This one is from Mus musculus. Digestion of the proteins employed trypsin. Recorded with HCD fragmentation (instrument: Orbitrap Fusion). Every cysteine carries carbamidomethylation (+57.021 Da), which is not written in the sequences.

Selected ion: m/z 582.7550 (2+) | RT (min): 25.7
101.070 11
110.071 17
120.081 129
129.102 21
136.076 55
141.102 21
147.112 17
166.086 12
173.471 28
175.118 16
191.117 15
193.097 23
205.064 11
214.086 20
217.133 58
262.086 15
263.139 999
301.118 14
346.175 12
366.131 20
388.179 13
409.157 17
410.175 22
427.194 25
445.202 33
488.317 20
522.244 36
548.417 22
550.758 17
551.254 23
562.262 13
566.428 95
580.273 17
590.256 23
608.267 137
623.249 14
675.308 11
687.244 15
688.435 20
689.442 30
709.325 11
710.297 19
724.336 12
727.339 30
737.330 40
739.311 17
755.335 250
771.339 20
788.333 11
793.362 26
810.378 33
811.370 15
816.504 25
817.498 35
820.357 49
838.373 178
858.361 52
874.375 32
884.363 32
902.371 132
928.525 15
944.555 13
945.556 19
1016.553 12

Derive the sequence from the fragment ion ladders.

The precursor ion (m/z 582.7550, charge 2+) has a neutral mass of 1163.495 Da.

y ladder, read from the C-terminal end, beginning with water plus a proton (19.018):
y1 166.086: +147.068 = F
y2 263.139: +97.053 = P
y3 410.175: +147.036 = M(+15.99)
From the last y ion to the intact peptide (MH+): 754.33 = a gap, not read here

Start at 1.007 (a proton) and follow the b series from the N-terminus:
b? 445.202: +444.195 = a gap, not read here
b? 608.267: +163.065 = Y
b? 755.335: +147.068 = F
b? 902.371: +147.036 = M(+15.99)
Whole peptide (MH+, less water) minus the last b ion: 244.12 = a gap that may be F + P, or L/I + M (this step gives no order)

Partial sequence: {444.195}YFM(+15.99)PF.

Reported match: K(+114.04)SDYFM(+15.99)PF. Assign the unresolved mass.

444.195: K(+114.04)SD, 444.197 by calculation
The whole peptide comes to 1163.496 Da, against 1163.495 measured.

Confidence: 0.99
Assignments: immonium F (120.081); immonium Y (136.076); y1 (166.086); y2 (263.139); y3-CH4SO (346.175); int SDY (366.131); y3 (410.175); b3-H2O (427.194); b3 (445.202); prec-CH4SO++ (550.758); a4 (580.273); b4-H2O (590.256); b4 (608.267); a5 (727.339); b5-H2O (737.330); b5 (755.335); y6-CH4SO (771.339); b6-CH4SO (838.373); y7-CH4SO (858.361); a6 (874.375); b6-H2O (884.363); b6 (902.371)